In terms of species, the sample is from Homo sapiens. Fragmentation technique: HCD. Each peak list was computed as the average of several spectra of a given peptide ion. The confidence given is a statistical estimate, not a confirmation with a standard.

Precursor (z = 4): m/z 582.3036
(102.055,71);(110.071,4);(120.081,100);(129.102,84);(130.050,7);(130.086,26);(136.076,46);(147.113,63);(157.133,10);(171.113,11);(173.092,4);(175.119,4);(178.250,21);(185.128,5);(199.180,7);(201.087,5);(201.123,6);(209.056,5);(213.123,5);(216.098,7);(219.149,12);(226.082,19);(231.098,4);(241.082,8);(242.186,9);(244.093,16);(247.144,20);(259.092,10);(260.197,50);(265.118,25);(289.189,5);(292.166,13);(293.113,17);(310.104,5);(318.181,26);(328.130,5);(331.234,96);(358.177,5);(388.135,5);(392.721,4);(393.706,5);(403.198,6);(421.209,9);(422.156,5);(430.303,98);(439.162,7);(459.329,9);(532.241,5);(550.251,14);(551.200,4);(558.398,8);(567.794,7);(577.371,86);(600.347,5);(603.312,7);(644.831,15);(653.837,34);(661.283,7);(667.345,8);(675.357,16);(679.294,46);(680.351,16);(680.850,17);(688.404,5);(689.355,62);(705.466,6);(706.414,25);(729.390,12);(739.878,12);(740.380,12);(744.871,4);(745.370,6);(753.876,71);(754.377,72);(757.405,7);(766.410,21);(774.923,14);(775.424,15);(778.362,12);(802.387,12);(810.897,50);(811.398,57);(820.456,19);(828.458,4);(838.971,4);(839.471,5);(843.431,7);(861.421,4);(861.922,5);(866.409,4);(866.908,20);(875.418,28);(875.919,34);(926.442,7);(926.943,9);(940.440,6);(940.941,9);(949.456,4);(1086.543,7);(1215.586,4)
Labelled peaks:
147.113: y1
260.197: y2
331.234: y3
430.303: y4
577.371: y5
289.189: y5^2
706.414: y6
820.456: y7
774.923: y14^2
292.166: b2
421.209: b3
550.251: b4
679.294: b5
778.362: b6
567.794: b9^2
603.312: b10^2
653.837: b11^2
689.355: b12^2
753.876: b13^2
810.897: b14^2
875.418: b15^2
129.102: y1-H2O
130.086: y1-NH3
242.186: y2-H2O
688.404: y6-H2O
766.410: y14-NH3^2
403.198: b3-H2O
532.241: b4-H2O
661.283: b5-H2O
644.831: b11-H2O^2
680.351: b12-H2O^2
744.871: b13-H2O^2
745.370: b13-NH3^2
802.387: b14-NH3^2
866.409: b15-H2O^2
866.908: b15-NH3^2
940.440: b16-NH3^2
157.133: int. AL-CO
171.113: int. VA
173.092: int. AT
185.128: int. AL
201.087: int. AE
201.123: int. SL
216.098: int. EN-CO
219.149: int. FV-CO
226.082: int. EN-H2O
231.098: int. EE-CO
241.082: int. EE-H2O
244.093: int. EN
247.144: int. FV
259.092: int. EE
265.118: int. YE-CO
293.113: int. YE
318.181: int. FVA
388.135: int. EEE
422.156: int. YEE
551.200: int. YEEE
102.055: E immonium
120.081: F immonium
136.076: Y immonium
680.850: b12-H2O^2+i
754.377: b13^2+i
775.424: y14^2+i
811.398: b14^2+i
875.919: b15^2+i
940.941: b16-NH3^2+i
Candidates, best first:
- KYEEEVSLRATAENEFVALK (confidence 0.99)
PTMs: none; Molecular formula: C103H164N26O35; Monoisotopic mass: 2325.1852 Da; Intensity explained: 88%; Bond coverage: 16 of 19; Order taken from the database: K1-Y2, S7-R9